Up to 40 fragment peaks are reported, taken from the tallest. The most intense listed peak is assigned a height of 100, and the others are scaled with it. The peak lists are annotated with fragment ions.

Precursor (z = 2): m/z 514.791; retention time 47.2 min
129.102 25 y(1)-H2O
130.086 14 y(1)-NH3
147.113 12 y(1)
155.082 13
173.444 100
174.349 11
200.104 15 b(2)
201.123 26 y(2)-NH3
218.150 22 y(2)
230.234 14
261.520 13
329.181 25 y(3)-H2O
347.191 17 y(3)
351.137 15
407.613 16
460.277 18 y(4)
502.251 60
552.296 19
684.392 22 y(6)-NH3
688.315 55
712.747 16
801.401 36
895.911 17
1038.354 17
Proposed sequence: QAQQLIEAK (very high, 99%)
PTMs: none | Calculated mass: 1027.5662 Da | Explained intensity: 33% | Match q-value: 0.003

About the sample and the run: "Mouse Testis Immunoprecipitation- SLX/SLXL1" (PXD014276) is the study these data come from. The origin of the sample is Mus musculus. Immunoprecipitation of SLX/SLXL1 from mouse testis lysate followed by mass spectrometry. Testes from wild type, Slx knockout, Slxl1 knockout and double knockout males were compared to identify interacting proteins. Proteins were cut into peptides with trypsin. Fragmentation by HCD.